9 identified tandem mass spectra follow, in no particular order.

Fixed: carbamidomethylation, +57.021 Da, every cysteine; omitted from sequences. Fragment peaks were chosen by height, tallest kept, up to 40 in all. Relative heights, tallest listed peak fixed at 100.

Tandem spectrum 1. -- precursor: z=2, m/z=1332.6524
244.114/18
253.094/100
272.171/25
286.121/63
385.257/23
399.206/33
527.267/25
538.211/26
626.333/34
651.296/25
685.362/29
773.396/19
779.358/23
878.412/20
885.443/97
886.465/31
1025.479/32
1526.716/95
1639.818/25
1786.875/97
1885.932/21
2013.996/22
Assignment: DHPGMIQVFLGQNGGLDAEGNELPR (probable)
Theoretical neutral mass: 2663.2762 Da
Precursor error: +5.3 ppm
Bonds covered: 11 of 24
Observed mass: 2663.290 Da
Residues whose order the peaks leave open: D1-H2, P3-M5, G11-D17, A18-E19, G20-E22, P24-R25
Labelled peaks: 253.094: b2 | 272.171: y2 | 286.121: internal PGM | 385.257: y3 | 399.206: internal PGMI | 527.267: internal PGMIQ | 538.211: b5 | 626.333: internal PGMIQV | 651.296: b6 | 685.362: y6 | 779.358: b7 | 878.412: b8 | 885.443: y8 | 1025.479: b9 | 1526.716: y15 | 1639.818: y16 | 1786.875: y17 | 1885.932: y18 | 2013.996: y19

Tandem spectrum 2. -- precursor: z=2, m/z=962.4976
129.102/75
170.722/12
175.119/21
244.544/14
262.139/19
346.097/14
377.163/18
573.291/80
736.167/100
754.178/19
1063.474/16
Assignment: KKGVSFTIDCSKPVDDK (probable)
Theoretical neutral mass: 1922.9772 Da
Precursor error: +1.8 ppm
Bonds covered: 4 of 16
Observed mass: 1922.981 Da
Residues whose order the peaks leave open: K1-I8, D9-K12, P13-V14, D16-K17
Labelled peaks: 129.102: y1-H2O | 262.139: y2 | 377.163: y3 | 573.291: y5 | 1063.474: y9

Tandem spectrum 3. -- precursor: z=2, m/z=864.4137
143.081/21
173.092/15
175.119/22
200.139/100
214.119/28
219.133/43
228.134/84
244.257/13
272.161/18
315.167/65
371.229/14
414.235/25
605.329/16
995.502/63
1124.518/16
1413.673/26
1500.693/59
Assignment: NLSSTTEGFWSETIR (probable)
Theoretical neutral mass: 1726.8162 Da
Precursor error: -2.0 ppm
Bonds covered: 6 of 14
Observed mass: 1726.813 Da
Residues whose order the peaks leave open: N1-L2, S4-T6, G8-W10, S11-I14
Labelled peaks: 175.119: y1 | 200.139: a2 | 228.134: b2 | 315.167: b3 | 605.329: y5 | 995.502: y8 | 1124.518: y9 | 1413.673: y12 | 1500.693: y13

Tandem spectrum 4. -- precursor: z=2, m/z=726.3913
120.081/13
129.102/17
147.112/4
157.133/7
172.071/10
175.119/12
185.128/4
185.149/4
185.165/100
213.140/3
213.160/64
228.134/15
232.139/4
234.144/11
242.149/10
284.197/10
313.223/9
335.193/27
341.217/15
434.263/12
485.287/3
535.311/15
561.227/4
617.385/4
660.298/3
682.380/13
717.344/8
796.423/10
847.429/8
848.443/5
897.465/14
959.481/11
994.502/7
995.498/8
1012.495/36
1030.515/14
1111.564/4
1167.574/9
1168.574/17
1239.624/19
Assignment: VLAGVDTNFTVTSK (confident)
Theoretical neutral mass: 1450.7668 Da
Precursor error: +0.9 ppm
Bonds covered: 12 of 13
Observed mass: 1450.768 Da
Residues whose order the peaks leave open: V1-L2
Labelled peaks: 120.081: imm. F | 129.102: y1-H2O | 147.112: y1 | 157.133: internal LA-CO | 185.128: internal LA | 185.165: a2 | 213.160: b2 | 228.134: internal AGV | 234.144: y2 | 242.149: internal LAG | 284.197: b3 | 313.223: a4 | 335.193: y3 | 341.217: b4 | 434.263: y4 | 535.311: y5 | 682.380: y6 | 796.423: y7 | 897.465: y8 | 994.502: y9-H2O | 995.498: y9-H2O isotope | 1012.495: y9 | 1111.564: y10 | 1168.574: y11 | 1239.624: y12

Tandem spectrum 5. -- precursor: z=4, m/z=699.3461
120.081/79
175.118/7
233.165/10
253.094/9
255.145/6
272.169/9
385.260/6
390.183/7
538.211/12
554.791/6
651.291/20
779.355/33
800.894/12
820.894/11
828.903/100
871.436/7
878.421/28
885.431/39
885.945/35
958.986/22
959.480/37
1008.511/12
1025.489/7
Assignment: DHPGMIQVFLGSDGVRDVENNELPR (probable)
Theoretical neutral mass: 2793.3504 Da
Precursor error: +1.7 ppm
Bonds covered: 11 of 24
Observed mass: 2793.355 Da
Residues whose order the peaks leave open: D1-H2, P3-M5, G11-V18, E19-E22
Labelled peaks: 120.081: imm. F | 175.118: y1 | 253.094: b2 | 255.145: y2-NH3 | 272.169: y2 | 385.260: y3 | 390.183: b7 2+ | 538.211: b5 | 651.291: b6 | 779.355: b7 | 828.903: y15 2+ | 871.436: y7 | 878.421: b8 | 885.431: y16 2+ | 958.986: y17 2+ | 959.480: y17 2+ isotope | 1008.511: y18 2+ | 1025.489: b9

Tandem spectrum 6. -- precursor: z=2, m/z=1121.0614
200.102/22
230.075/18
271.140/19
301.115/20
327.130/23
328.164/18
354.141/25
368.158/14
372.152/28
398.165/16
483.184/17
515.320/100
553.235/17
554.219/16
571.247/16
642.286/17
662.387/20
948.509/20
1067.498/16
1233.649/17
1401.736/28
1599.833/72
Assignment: DGGAAAQAPTPAIGDSAQFPTLGK (probable)
Theoretical neutral mass: 2240.1073 Da
Precursor error: +0.4 ppm
Bonds covered: 10 of 23
Observed mass: 2240.108 Da
Residues whose order the peaks leave open: D1-G3, A6-Q7, P9-T10, P11-A12, I13-D15, S16-Q18, P20-K24
Labelled peaks: 200.102: internal AQ | 230.075: b3 | 271.140: internal AAQ | 301.115: b4 | 354.141: b5-H2O | 372.152: b5 | 515.320: y5 | 553.235: b7-H2O | 554.219: b7-NH3 | 571.247: b7 | 642.286: b8 | 662.387: y6 | 948.509: y9 | 1233.649: y12 | 1401.736: y14 | 1599.833: y16

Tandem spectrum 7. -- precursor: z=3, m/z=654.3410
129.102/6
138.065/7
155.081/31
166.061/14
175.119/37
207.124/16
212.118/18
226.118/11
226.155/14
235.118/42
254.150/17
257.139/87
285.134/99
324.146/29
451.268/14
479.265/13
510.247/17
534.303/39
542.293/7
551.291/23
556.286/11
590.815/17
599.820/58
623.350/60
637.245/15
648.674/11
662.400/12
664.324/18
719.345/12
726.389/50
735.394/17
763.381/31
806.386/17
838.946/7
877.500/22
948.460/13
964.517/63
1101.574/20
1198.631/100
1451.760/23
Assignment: HFGPAPGVPHSNTKPYVR (confident)
Theoretical neutral mass: 1960.0068 Da
Precursor error: -2.8 ppm
Bonds covered: 10 of 17
Observed mass: 1960.001 Da
Residues whose order the peaks leave open: H1-F2, G3-A5, P6-G7, N12-T13, P15-V17
Labelled peaks: 155.081: internal GP | 175.119: y1 | 207.124: internal PH-CO | 226.118: internal GPA | 226.155: internal KP | 235.118: internal PH | 254.150: internal PGV | 257.139: a2 | 285.134: b2 | 324.146: b3-H2O | 510.247: b5 | 534.303: y4 | 542.293: y9-H2O 2+ | 551.291: y9 2+ | 590.815: y10-H2O 2+ | 599.820: y10 2+ | 648.674: parent-NH3 3+ | 662.400: y5 | 664.324: b7 | 726.389: y13 2+ | 735.394: a8 | 763.381: b8 | 838.946: y16 2+ | 877.500: y7 | 964.517: y8 | 1101.574: y9 | 1198.631: y10 | 1451.760: y13

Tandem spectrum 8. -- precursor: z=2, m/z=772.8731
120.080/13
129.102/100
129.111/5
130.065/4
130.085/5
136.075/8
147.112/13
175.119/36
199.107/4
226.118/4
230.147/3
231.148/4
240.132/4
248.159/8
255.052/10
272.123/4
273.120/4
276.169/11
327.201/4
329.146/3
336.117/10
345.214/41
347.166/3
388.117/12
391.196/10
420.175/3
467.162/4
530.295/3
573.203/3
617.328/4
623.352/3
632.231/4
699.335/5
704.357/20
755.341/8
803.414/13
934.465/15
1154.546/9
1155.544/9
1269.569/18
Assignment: FKDGYMVSSGQPTK (confident)
Theoretical neutral mass: 1543.7341 Da
Precursor error: -1.6 ppm
Bonds covered: 11 of 13
Observed mass: 1543.732 Da
Residues whose order the peaks leave open: G4-Y5, G10-Q11
Labelled peaks: 120.080: imm. F | 129.102: y1-H2O | 130.085: y1-NH3 | 136.075: imm. Y | 147.112: y1 | 199.107: internal PT | 226.118: internal QP | 230.147: y2-H2O | 248.159: y2 | 273.120: internal SGQ | 276.169: b2 | 327.201: y3-H2O | 336.117: internal DGY | 345.214: y3 | 391.196: b3 | 530.295: y5 | 617.328: y6 | 699.335: y13 2+ | 704.357: y7 | 803.414: y8 | 934.465: y9 | 1154.546: y11 | 1155.544: y11 isotope | 1269.569: y12

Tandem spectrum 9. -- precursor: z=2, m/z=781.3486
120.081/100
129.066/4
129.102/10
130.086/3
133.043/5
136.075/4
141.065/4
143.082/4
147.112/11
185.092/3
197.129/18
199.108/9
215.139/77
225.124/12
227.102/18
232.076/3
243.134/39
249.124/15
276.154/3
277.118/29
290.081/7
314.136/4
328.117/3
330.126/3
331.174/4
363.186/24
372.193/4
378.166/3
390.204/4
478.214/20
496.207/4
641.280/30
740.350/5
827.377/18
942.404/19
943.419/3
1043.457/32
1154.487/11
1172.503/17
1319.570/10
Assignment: ELFETDSVYDSEK (confident)
Theoretical neutral mass: 1560.6831 Da
Precursor error: -0.3 ppm
Bonds covered: 11 of 12
Observed mass: 1560.683 Da
Residues whose order the peaks leave open: E1-L2
Labelled peaks: 120.081: imm. F | 129.102: y1-H2O | 130.086: y1-NH3 | 136.075: imm. Y | 147.112: y1 | 215.139: a2 | 225.124: b2-H2O | 243.134: b2 | 249.124: internal FE-CO | 276.154: y2 | 277.118: internal FE | 363.186: y3 | 372.193: b3-H2O | 378.166: internal FET | 390.204: b3 | 478.214: y4 | 641.280: y5 | 740.350: y6 | 827.377: y7 | 942.404: y8 | 1043.457: y9 | 1154.487: y10-H2O | 1172.503: y10 | 1319.570: y11

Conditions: The sample is from Arabidopsis thaliana. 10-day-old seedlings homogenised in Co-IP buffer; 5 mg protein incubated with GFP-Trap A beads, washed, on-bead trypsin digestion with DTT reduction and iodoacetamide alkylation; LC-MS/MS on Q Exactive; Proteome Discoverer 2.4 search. Sample conditions: material: seedlings; genotype: expressing LTi6b-GFP; treatment: control bait LTi6b-GFP; time: 10 days old; extract: GFP-Trap immunoprecipitation, on-bead trypsin digest. For digestion, trypsin was used. MS2 spectra: HCD, acquired on Q Exactive.